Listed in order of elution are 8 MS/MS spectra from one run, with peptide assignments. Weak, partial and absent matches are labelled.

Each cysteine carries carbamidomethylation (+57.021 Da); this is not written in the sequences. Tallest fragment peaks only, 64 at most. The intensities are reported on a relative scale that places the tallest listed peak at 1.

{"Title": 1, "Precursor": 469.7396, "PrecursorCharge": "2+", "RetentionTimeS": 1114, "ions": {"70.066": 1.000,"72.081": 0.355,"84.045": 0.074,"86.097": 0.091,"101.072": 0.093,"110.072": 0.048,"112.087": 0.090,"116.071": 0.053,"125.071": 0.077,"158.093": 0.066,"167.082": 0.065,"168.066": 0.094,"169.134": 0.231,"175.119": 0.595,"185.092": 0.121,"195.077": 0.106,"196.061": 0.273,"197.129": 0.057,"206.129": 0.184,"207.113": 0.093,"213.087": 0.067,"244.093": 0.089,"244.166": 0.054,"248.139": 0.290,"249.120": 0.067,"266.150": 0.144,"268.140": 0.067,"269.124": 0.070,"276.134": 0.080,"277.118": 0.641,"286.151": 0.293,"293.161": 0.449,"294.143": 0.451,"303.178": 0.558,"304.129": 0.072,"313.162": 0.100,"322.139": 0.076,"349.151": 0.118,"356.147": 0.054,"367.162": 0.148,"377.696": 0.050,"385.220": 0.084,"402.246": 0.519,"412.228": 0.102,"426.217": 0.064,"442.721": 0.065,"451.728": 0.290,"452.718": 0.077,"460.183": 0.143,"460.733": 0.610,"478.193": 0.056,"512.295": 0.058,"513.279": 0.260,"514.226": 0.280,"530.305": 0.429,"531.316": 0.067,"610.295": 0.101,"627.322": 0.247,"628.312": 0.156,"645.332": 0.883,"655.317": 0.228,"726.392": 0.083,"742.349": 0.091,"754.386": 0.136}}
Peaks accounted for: 70.066 is immonium P; 72.081 is immonium V; 84.045 is immonium Q-NH3; 101.072 is immonium Q; 112.087 is immonium R-NH3; 158.093 is y1-NH3; 167.082 is a2; 169.134 is internal PV-CO; 175.119 is y1; 195.077 is b2; 197.129 is internal PV; 244.093 is internal DQ; 266.150 is a3; 276.134 is b3-H2O; 277.118 is b3-NH3; 286.151 is y2-NH3; 294.143 is b3; 303.178 is y2; 385.220 is y3-NH3; 402.246 is y3; 412.228 is y7-H2O++; 460.733 is p-H2O++; 512.295 is y4-H2O; 513.279 is y4-NH3; 530.305 is y4; 627.322 is y5-H2O; 645.332 is y5; 726.392 is y6-H2O
Top hit: N(-17.03)PVDQVQR, moderate, 75%

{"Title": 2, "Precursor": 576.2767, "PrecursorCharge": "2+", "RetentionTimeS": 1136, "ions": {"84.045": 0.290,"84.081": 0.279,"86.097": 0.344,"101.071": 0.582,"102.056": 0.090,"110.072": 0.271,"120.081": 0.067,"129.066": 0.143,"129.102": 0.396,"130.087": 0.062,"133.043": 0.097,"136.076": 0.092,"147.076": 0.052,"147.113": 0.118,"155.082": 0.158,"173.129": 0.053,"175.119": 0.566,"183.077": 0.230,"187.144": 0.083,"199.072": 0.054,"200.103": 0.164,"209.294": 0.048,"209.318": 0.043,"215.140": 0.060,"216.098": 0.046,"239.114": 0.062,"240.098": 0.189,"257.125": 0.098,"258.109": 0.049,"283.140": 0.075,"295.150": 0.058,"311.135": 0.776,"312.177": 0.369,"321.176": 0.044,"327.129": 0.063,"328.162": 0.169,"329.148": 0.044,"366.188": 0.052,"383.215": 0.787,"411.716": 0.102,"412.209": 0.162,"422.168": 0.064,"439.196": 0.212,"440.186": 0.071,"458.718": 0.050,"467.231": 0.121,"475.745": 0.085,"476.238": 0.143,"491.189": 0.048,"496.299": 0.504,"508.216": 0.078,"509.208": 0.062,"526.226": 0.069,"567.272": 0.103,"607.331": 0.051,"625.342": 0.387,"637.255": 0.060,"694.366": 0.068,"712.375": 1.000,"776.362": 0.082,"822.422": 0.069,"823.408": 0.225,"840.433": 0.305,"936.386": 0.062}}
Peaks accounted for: 84.045 is immonium E-H2O; 86.097 is immonium L/I; 101.071 is immonium Q; 102.056 is a1; 110.072 is immonium H; 175.119 is y1; 183.077 is b2-H2O; 199.072 is internal Q(-17.03)S; 200.103 is internal AQ; 240.098 is internal QQ(-17.03); 295.150 is y2-NH3; 311.135 is b3-H2O; 312.177 is y2; 327.129 is internal QQ(-17.03)S; 329.148 is b3; 366.188 is y3-NH3; 383.215 is y3; 412.209 is y7++; 422.168 is b4-H2O; 467.231 is y8-H2O++; 476.238 is y8++; 496.299 is y4; 567.272 is p-H2O++; 607.331 is y5-H2O; 625.342 is y5; 694.366 is y6-H2O; 712.375 is y6; 823.408 is y7
Top hit: EAQQ(-17.03)SEIAHR, low, 50% / EAQ(-17.03)QSEIAHR, very low, 25%
The fragments leave the site open.

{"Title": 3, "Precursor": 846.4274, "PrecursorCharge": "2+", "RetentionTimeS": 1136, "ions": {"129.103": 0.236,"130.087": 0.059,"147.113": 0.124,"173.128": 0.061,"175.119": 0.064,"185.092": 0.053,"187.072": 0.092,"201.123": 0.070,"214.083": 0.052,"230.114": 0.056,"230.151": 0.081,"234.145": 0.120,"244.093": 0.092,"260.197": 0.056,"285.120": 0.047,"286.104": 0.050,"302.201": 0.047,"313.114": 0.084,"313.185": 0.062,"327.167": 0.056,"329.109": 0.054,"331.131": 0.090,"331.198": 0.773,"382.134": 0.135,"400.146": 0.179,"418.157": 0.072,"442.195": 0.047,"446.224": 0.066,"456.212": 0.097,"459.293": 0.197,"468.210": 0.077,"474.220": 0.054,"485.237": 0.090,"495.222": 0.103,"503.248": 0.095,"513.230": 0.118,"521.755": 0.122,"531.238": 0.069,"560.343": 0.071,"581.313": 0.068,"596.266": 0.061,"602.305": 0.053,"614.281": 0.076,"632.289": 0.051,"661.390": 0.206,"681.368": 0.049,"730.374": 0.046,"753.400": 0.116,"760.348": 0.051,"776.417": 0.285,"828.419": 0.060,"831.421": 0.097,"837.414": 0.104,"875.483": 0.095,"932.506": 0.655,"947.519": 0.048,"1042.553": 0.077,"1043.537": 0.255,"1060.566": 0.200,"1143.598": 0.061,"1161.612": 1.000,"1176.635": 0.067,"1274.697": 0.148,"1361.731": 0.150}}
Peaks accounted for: 129.103 is y1-H2O; 130.087 is y1-NH3; 147.113 is y1; 173.128 is internal SI-CO; 185.092 is internal PS; 187.072 is b2; 201.123 is internal SI; 230.114 is internal TQ; 230.151 is internal TK; 234.145 is y2; 244.093 is b3; 313.114 is b4-H2O; 313.185 is y3-H2O; 331.198 is y3; 400.146 is b5-H2O; 418.157 is b5; 446.224 is internal DTTK; 459.293 is y4; 503.248 is a6; 513.230 is b6-H2O; 531.238 is b6; 560.343 is y5; 581.313 is y11++; 614.281 is b7-H2O; 632.289 is b7; 661.390 is y6; 681.368 is y13++; 753.400 is y15++; 760.348 is b8; 776.417 is y7; 837.414 is p-H2O++; 875.483 is y8; 932.506 is y9; 1042.553 is y10-H2O; 1043.537 is y10-NH3; 1060.566 is y10; 1143.598 is y11-H2O; 1161.612 is y11; 1274.697 is y12; 1361.731 is y13
Top hit: ADGSSITQGVDTTKPSK, moderate, 75%

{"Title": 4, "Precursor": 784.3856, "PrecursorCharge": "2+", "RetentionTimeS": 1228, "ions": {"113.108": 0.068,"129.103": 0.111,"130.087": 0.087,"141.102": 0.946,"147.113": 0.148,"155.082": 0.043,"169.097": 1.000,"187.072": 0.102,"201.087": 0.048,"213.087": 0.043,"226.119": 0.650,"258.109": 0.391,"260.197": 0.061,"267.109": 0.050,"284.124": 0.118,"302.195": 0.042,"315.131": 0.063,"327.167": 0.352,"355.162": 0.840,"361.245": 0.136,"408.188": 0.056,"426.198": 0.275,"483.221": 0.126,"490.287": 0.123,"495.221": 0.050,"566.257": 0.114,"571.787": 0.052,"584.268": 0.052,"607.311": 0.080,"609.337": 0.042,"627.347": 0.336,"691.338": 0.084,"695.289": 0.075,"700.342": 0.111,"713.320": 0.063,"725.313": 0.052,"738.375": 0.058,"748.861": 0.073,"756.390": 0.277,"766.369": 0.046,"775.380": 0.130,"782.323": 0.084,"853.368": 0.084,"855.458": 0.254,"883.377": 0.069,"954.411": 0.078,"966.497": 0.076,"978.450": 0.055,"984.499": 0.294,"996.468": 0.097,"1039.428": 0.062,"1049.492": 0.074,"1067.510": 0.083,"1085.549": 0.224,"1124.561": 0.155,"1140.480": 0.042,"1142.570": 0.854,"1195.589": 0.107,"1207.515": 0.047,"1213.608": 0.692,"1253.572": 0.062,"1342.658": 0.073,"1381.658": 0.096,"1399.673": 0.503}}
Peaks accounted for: 129.103 is y1-H2O; 130.087 is y1-NH3; 141.102 is a2; 147.113 is y1; 169.097 is b2; 187.072 is internal GE; 201.087 is internal EA; 226.119 is b3; 258.109 is internal AGE; 260.197 is y2; 267.109 is internal EH; 315.131 is internal GEAG; 327.167 is a4; 355.162 is b4; 361.245 is y3; 408.188 is b5-H2O; 426.198 is b5; 483.221 is b6; 490.287 is y4; 495.221 is internal EVEH; 566.257 is b7-H2O; 571.787 is y10++; 584.268 is b7; 607.311 is y11++; 609.337 is y5-H2O; 627.347 is y5; 691.338 is y13-H2O++; 700.342 is y13++; 738.375 is y6-H2O; 756.390 is y6; 775.380 is p-H2O++; 855.458 is y7; 966.497 is y8-H2O; 984.499 is y8; 1085.549 is y9; 1124.561 is y10-H2O; 1142.570 is y10; 1195.589 is y11-H2O; 1207.515 is b12; 1213.608 is y11; 1342.658 is y12; 1381.658 is y13-H2O; 1399.673 is y13
Top hit: (+26.02)-AAGEAGTEVEHETLK, high, 85%
Precursor mass error: +2.6 ppm

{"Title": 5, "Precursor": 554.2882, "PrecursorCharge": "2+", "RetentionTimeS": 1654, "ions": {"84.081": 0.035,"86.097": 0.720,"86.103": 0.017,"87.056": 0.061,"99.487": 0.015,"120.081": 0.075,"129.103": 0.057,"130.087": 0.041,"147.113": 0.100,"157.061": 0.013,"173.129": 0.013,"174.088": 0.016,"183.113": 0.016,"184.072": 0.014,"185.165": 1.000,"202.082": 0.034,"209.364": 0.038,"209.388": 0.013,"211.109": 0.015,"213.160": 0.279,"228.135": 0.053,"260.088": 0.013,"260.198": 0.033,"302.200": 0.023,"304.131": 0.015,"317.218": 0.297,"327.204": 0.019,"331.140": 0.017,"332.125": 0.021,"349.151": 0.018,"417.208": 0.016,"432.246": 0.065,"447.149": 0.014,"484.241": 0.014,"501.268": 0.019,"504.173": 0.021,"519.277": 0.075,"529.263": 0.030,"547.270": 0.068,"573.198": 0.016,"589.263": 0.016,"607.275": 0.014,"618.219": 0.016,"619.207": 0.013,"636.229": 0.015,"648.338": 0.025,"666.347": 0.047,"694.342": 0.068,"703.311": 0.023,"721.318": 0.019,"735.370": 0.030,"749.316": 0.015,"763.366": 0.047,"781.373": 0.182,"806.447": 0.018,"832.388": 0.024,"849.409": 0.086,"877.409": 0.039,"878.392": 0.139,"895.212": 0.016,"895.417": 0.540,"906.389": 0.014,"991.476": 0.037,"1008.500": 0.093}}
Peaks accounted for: 84.081 is immonium K-NH3; 86.097 is immonium L/I; 87.056 is immonium N; 120.081 is immonium F; 129.103 is y1-H2O; 130.087 is y1-NH3; 147.113 is y1; 185.165 is a2; 213.160 is b2; 228.135 is internal LN; 260.088 is internal SDG; 260.198 is y2; 317.218 is y3; 327.204 is b3; 432.246 is y4; 501.268 is y5-H2O; 519.277 is y5; 648.338 is y6-H2O; 666.347 is y6; 763.366 is y7-H2O; 781.373 is y7; 877.409 is y8-H2O; 878.392 is y8-NH3; 895.417 is y8; 991.476 is y9-NH3; 1008.500 is y9
Top hit: VLNS(+27.99)FSDGLK, moderate, 80% / VLNSFS(+27.99)DGLK, very low, 10%
The fragments leave the site open.

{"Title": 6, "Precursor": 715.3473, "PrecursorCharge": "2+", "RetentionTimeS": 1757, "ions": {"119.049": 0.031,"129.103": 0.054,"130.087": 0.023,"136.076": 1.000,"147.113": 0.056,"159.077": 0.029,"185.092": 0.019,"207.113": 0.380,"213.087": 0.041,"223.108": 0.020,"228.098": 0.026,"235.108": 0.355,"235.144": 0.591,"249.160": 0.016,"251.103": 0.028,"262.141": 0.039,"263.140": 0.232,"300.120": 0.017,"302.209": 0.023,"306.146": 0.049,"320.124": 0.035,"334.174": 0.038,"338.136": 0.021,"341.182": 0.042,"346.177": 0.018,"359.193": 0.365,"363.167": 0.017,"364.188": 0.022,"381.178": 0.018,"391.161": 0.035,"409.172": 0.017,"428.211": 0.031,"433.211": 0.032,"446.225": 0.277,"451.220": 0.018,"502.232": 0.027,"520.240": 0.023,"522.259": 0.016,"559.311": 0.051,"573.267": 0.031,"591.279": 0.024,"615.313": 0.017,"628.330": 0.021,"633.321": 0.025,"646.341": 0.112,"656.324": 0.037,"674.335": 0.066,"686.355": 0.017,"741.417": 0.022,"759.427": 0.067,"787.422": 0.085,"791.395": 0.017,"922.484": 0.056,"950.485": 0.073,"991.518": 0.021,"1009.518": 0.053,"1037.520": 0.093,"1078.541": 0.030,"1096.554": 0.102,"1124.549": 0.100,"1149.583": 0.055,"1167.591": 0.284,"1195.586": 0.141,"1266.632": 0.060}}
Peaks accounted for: 129.103 is y1-H2O; 130.087 is y1-NH3; 136.076 is immonium Y; 147.113 is y1; 185.092 is internal SP; 207.113 is a2; 213.087 is internal PD; 223.108 is internal SY-CO; 235.108 is b2; 251.103 is internal SY; 262.141 is y2; 300.120 is internal SPD; 306.146 is b3; 341.182 is y3-H2O; 346.177 is internal SYL-H2O; 359.193 is y3; 364.188 is internal SYL; 428.211 is y4-H2O; 446.225 is y4; 451.220 is internal SYLS; 559.311 is y5; 628.330 is y6-H2O; 646.341 is y6; 741.417 is y7-H2O; 759.427 is y7; 922.484 is y8; 991.518 is y9-H2O; 1009.518 is y9; 1124.549 is y10; 1195.586 is y11; 1266.632 is y12
Top hit: YAAS(+27.99)SYLSLSPDK, moderate, 70% / YAASS(+27.99)YLSLSPDK, very low, 15%
The fragments leave the site open.

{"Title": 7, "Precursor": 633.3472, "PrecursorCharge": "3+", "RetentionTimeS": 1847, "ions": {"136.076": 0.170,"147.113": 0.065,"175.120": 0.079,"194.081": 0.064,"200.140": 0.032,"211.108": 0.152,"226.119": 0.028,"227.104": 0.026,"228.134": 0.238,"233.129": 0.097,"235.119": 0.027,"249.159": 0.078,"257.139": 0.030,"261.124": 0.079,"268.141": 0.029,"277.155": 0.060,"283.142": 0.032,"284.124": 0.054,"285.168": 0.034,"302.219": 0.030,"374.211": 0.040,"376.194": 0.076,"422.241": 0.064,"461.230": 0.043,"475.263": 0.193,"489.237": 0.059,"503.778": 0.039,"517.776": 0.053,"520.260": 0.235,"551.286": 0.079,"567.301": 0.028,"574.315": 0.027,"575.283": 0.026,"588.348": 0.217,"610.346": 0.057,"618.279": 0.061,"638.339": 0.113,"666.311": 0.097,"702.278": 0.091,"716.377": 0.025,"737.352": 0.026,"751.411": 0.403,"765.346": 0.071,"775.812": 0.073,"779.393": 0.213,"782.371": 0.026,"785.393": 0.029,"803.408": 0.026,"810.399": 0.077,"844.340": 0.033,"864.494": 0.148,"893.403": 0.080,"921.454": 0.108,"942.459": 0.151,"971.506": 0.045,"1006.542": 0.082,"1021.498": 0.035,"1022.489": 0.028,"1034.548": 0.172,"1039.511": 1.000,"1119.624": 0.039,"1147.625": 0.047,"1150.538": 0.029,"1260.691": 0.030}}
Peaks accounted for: 136.076 is immonium Y; 175.120 is y1; 283.142 is internal PGQ; 284.124 is internal PEG; 376.194 is y3; 461.230 is b9++; 475.263 is y4; 517.776 is b10++; 574.315 is b11++; 588.348 is y5; 751.411 is y6; 864.494 is y7; 921.454 is b9; 1119.624 is a11; 1147.625 is b11; 1260.691 is y11
Top hit: (+27.99)-QKPGQAPEGLIYLVSNR, moderate, 80%

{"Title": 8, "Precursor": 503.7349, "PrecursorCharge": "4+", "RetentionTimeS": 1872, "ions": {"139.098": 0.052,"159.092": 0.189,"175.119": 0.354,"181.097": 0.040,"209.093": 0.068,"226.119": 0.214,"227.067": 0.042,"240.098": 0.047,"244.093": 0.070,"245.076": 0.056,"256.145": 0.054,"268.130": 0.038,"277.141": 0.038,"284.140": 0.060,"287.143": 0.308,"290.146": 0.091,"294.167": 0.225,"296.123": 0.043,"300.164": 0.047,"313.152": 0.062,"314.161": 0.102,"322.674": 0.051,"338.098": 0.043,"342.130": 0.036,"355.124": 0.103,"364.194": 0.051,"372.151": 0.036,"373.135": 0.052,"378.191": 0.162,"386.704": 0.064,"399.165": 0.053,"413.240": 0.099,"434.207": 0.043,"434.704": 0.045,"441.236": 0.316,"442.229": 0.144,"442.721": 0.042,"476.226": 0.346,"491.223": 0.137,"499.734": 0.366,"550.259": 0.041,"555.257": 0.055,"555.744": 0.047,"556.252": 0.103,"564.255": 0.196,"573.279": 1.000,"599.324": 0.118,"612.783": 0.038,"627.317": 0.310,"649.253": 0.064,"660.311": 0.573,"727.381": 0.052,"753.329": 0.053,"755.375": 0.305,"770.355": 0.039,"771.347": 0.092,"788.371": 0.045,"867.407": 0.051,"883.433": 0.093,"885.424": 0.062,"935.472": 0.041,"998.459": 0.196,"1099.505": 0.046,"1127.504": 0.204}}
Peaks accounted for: 159.092 is immonium W; 175.119 is y1; 226.119 is internal PQ; 227.067 is internal DE-H2O; 244.093 is internal QD; 245.076 is internal DE; 256.145 is internal PW-CO; 277.141 is b2-NH3; 284.140 is internal PW; 287.143 is y4++; 290.146 is y2; 294.167 is b2; 313.152 is internal PQS; 314.161 is b4++; 342.130 is internal DEP; 355.124 is internal QDE-H2O; 372.151 is internal QQD; 373.135 is internal QDE; 378.191 is b5++; 399.165 is internal PWD; 413.240 is a3; 434.207 is y7-H2O++; 434.704 is y7-NH3++; 441.236 is b3; 476.226 is y3; 491.223 is b7-NH3++; 499.734 is b7++; 555.744 is b8-NH3++; 556.252 is y4-NH3; 564.255 is b8++; 573.279 is y4; 599.324 is a4; 612.783 is b9++; 627.317 is b4; 660.311 is y5; 727.381 is a5; 755.375 is b5; 770.355 is y6-H2O; 771.347 is y6-NH3; 788.371 is y6; 867.407 is y7-H2O; 883.433 is b6; 885.424 is y7; 998.459 is b7; 1099.505 is a8; 1127.504 is b8
Top hit: RHFWQQDEPQSPWDR, very high, 99%
Chemical formula: C90H122N28O26
Precursor mass error: +1.0 ppm

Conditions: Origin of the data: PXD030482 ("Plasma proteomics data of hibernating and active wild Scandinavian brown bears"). This one is from Ursus arctos arctos. Plasma proteomics of wild subadult Scandinavian brown bears sampled during hibernation (winter) and in the active state (summer). Paired winter and summer samples from the same bears allow identification of proteins linked to hibernation physiology. EDTA plasma denatured with deoxycholate, reduced, alkylated, 50K MWCO filtration, permeate trypsin digested, StageTip desalted; nanoLC (C18, 60 min gradient) Q Exactive HF, data-dependent top-20 HCD, positive mode. Experimental condition: material: blood plasma (EDTA); extract: 50K MWCO filter permeate. Protease for the digest: trypsin. MS/MS on Q Exactive HF, fragmentation by HCD.